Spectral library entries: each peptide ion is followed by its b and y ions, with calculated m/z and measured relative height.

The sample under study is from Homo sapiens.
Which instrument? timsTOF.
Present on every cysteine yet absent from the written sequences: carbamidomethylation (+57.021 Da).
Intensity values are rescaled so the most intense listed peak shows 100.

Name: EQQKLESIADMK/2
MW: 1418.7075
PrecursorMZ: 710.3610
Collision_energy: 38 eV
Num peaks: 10
258.108 52 b2
278.153 83 y2
393.180 44 y3
464.217 55 y4
627.346 52 b5
793.376 44 y7
906.460 21 y8
1027.542 100 b9
1034.555 22 y9
1142.569 41 b10

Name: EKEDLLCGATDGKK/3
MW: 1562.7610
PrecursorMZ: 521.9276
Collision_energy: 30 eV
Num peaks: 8
332.229 77 y3
447.256 23 y4
502.214 66 b4
548.304 76 y5
615.298 68 b5
676.362 100 y7
836.393 88 y8
949.477 74 y9

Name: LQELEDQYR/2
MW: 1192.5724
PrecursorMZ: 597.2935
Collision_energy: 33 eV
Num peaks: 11
242.150 100 b2
338.182 65 y2
371.193 61 b3
466.241 34 y3
484.277 59 b4
581.268 88 y4
613.319 51 b5
710.310 36 y5
823.394 71 y6
952.437 66 y7
1080.496 38 y8

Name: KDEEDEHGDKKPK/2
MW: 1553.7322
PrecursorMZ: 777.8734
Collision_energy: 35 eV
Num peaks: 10
244.166 74 y2
373.172 71 b3
500.355 43 y4
502.214 73 b4
617.241 83 b5
672.404 100 y6
746.284 22 b6
809.463 43 y7
938.505 69 y8
1055.391 74 b9

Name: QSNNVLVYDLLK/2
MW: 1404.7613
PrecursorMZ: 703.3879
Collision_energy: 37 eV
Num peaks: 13
260.197 53 y2
330.141 46 b3
373.281 41 y3
444.184 47 b4
488.308 100 y4
651.371 79 y5
750.440 67 y6
755.405 36 b7
863.524 76 y7
962.592 25 y8
1076.635 14 y9
1190.678 70 y10
1277.710 8 y11

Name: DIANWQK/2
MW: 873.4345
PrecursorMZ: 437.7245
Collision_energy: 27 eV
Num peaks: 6
275.171 36 y2
461.251 40 y3
575.294 43 y4
600.278 28 b5
646.331 100 y5
759.415 31 y6

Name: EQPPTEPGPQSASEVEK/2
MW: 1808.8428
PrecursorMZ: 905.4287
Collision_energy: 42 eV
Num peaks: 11
258.108 44 b2
375.224 42 y3
553.262 15 b5
591.298 39 y5
682.304 27 b6
749.368 62 y7
836.378 42 b8
974.479 27 y9
1128.553 100 y11
1358.643 28 y13
1552.749 23 y15